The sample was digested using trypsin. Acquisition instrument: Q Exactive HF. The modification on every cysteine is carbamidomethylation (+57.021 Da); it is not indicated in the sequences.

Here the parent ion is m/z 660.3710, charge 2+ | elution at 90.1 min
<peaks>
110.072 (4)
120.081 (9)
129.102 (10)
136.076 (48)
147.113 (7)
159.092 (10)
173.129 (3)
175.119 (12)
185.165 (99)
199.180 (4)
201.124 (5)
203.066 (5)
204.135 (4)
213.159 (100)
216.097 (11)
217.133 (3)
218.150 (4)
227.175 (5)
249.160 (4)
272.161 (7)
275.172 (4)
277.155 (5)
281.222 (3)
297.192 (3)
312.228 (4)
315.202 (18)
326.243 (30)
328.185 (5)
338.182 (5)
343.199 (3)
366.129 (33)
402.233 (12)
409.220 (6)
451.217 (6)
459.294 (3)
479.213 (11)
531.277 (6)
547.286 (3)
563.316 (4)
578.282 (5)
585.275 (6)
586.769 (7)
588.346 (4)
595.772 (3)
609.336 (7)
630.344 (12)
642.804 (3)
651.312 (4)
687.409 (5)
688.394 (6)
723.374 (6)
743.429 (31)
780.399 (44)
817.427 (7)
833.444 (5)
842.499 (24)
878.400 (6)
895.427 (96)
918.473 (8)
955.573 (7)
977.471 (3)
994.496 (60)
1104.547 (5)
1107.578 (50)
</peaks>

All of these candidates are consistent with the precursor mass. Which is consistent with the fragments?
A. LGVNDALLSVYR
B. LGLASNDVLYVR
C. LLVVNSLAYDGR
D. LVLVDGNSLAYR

Choose D, LVLVDGNSLAYR.

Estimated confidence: 99%
Identified fragments:
136.076: Y immonium
173.129: SL-CO internal
175.119: y1
185.165: a2
201.124: SL internal
213.159: b2
272.161: SLA internal
312.228: VLV internal
326.243: b3
328.185: LVD internal
338.182: y2
409.220: y3
609.336: y5
723.374: y6
780.399: y7
878.400: y8-NH3
895.427: y8
977.471: y9-NH3
994.496: y9
1107.578: y10